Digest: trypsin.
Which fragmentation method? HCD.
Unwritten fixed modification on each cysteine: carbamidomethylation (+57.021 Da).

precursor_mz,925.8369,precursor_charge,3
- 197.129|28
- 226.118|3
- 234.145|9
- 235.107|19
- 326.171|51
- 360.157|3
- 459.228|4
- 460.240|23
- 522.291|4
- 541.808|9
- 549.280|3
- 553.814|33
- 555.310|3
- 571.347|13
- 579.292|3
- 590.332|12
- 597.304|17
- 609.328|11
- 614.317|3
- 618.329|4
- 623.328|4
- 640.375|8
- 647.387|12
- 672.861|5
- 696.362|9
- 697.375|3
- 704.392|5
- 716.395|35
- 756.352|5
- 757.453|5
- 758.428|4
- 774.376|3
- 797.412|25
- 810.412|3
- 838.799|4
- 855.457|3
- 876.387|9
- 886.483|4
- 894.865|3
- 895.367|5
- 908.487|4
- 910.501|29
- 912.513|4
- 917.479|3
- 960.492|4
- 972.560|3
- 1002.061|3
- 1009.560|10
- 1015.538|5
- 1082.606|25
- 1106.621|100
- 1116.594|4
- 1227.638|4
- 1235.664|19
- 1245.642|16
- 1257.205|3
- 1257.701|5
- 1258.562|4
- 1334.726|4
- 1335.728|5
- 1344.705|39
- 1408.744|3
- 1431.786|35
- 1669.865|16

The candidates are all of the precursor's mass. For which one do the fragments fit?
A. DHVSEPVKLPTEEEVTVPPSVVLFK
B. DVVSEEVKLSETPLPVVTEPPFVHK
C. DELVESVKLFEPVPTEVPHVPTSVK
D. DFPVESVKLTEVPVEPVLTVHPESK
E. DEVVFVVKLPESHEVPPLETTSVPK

D; DFPVESVKLTEVPVEPVLTVHPESK.

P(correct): 99%
Matched peaks:
y10: 1106.621
int. PVE: 326.171
b12: 1344.705
y13: 1431.786
y13 2+: 716.395
y10 2+: 553.814
y8: 910.501
int. PV: 197.129
y7: 797.412
y4: 460.240
y11: 1235.664
a2: 235.107
y5: 597.304
b11: 1245.642
b15: 1669.865
int. PVLTVH: 647.387
y11-H2O 2+: 609.328
y9: 1009.560
y2: 234.145
y6: 696.362
y12 isotope: 1335.728
b9: 1015.538
y23 2+ isotope: 1257.701
b7-H2O: 756.352
b12 2+: 672.861
b11 2+: 623.328
y12: 1334.726
int. PVEPV: 522.291
b4: 459.228
b10: 1116.594
b11-H2O: 1227.638
y11 2+: 618.329
b7: 774.376
b3: 360.157
y23 2+: 1257.205
y5-H2O: 579.292
b11-H2O 2+: 614.317